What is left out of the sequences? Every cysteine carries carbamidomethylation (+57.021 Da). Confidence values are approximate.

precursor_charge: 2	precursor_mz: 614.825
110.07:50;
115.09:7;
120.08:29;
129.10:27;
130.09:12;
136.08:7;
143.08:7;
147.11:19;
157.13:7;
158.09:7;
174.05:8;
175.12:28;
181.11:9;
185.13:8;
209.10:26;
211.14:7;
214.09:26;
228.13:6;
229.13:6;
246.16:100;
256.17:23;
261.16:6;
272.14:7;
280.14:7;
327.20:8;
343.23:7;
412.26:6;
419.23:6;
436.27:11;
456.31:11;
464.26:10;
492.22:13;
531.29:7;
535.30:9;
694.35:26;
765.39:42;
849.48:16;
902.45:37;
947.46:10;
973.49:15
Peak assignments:
mz,ion
175.12,y1
246.16,y2
531.29,y5
694.35,y6
765.39,y7
902.45,y8
973.49,y9
143.08,b2
256.17,b3
327.20,b4
464.26,b5
535.30,b6
158.09,y1-NH3
229.13,y2-NH3
115.09,a2
436.27,a5
157.13,int AL-CO
181.11,int AH-CO
185.13,int AL
209.10,int AH
280.14,int AHA
110.07,imm H
136.08,imm Y
Candidates, best first: {"AALAHAYVADAR": "99%"}
Mods: none
Share of listed intensity explained: 68%
Bond coverage: 8 of 11
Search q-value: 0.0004
Protein: cyclin-dependent kinase (LOC118270113, A0A2H1V8G8)
Protein positions: 281-292
Neutral mass: 1227.635 Da
Residues the ladder does not order: V8-D10

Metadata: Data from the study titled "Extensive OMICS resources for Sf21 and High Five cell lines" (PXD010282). Species listed for the study: Spodoptera frugiperda and Trichoplusia ni. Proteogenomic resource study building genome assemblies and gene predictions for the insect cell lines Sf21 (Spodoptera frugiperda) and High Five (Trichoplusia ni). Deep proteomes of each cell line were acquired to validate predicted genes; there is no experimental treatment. Recorded for this sample: strain: Sf21; material: cells; extract: tryptic peptides, high pH reversed-phase prefractionated; method: MaxQuant Andromeda peak list, HCD FTMS. Proteins were cut into peptides with trypsin. Processing: isotope clusters collapsed and converted to charge 1; other peaks left as measured.